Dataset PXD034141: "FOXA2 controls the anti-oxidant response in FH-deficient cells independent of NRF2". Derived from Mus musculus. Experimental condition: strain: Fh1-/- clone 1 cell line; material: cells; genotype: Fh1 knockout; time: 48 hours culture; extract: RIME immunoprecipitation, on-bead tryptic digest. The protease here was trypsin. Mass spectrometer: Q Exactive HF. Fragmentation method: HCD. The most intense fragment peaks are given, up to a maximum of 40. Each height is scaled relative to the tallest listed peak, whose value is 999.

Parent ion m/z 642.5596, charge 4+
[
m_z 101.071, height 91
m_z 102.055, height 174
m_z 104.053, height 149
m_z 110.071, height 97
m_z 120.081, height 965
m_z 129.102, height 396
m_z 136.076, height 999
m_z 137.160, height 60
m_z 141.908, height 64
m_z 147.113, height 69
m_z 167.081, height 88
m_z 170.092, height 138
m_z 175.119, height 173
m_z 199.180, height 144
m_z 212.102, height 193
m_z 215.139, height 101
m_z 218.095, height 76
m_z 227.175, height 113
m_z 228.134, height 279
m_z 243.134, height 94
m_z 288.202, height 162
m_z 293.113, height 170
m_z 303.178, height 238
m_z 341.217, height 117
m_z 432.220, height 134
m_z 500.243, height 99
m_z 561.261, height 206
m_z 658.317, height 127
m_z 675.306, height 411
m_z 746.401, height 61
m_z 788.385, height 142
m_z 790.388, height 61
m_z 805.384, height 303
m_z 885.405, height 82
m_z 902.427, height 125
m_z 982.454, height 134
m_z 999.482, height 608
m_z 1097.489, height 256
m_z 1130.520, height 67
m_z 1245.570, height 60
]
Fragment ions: 175.119 [y1], 303.178 [y2], 432.220 [y3], 561.261 [y4], 675.306 [y5], 788.385 [y6], 902.427 [y7], 999.482 [y8], 1130.520 [y9], 500.243 [b4], 658.317 [b6], 805.384 [b7], 1097.489 [b9], 885.405 [y7-NH3], 982.454 [y8-NH3], 199.180 [int(IL-CO)], 212.102 [int(PN)], 215.139 [int(EI-CO)], 227.175 [int(IL)], 228.134 [int(LN)], 243.134 [int(EI)], 293.113 [int(YE)], 341.217 [int(ILN)], 101.071 [Q immonium], 102.055 [E immonium], 104.053 [M immonium], 120.081 [F immonium], 136.076 [Y immonium]
Candidate: KDQQSAFYEILNMPNLNEEQR, 0.99
Mods: none
Calculated monoisotopic mass: 2566.2122 Da
Matched intensity: 83%
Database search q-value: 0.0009
Source protein: Immunoglobulin G-binding protein A (spa, P38507)
Location: 102-122
Species: Staphylococcus aureus
Measured neutral mass: 2566.209 Da
Specificity: one end was not made by the enzyme
Residues the ladder does not order: K1-Q4, S5-A6, Y8-E9, I10-N12